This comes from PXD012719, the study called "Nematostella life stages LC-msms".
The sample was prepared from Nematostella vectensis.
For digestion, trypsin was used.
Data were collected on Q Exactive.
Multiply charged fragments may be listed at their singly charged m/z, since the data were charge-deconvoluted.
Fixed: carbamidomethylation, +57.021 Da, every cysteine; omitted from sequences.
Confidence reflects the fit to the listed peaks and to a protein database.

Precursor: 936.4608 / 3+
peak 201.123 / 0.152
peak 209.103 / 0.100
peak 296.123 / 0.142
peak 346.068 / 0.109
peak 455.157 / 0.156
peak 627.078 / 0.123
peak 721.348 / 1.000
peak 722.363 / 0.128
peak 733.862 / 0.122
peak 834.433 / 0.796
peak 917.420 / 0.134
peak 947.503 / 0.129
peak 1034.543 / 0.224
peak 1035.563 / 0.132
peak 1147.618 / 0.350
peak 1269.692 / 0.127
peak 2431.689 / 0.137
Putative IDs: {"(+42.01)-MDPSEVEFLAEQELISILPNFSEK": "60%"}
Peak labels: 721.35 -> y6; 834.43 -> y7; 1147.62 -> y10; 1034.54 -> y9; 455.16 -> b4-H2O; 201.12 -> int(IS); 947.50 -> y8